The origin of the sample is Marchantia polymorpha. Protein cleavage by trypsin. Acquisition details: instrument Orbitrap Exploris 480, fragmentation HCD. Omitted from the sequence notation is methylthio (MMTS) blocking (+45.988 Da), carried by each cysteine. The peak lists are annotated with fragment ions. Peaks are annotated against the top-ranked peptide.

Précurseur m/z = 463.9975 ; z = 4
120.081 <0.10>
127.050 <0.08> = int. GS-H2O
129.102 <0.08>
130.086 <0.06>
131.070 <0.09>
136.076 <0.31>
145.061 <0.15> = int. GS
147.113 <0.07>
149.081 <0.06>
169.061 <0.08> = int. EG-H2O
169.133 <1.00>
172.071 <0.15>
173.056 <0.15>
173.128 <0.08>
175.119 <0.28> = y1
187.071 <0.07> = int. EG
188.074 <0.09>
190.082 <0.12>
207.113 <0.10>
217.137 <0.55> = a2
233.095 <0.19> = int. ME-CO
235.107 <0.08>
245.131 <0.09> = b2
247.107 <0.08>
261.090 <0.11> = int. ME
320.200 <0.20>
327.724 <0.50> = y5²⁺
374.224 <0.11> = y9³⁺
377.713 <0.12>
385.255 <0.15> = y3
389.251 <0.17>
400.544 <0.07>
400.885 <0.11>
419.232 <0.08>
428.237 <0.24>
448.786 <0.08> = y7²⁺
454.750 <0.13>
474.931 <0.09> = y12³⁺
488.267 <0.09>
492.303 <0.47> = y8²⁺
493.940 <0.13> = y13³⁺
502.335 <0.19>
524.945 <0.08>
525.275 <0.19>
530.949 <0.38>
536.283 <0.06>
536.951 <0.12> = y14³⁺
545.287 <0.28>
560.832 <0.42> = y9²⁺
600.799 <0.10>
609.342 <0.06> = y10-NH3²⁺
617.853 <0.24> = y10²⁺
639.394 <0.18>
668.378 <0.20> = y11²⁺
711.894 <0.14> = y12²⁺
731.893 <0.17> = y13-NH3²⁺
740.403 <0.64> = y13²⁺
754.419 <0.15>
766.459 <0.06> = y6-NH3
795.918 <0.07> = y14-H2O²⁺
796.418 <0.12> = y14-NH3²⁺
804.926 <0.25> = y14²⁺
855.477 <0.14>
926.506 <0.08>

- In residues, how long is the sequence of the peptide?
  Peptide length = 16 residues.

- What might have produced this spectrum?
  1. LMEGSTNHSIELRPLR [near certain]

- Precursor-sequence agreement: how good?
  The calculated m/z equals 463.9979; accordingly, the error equals -0.9 ppm.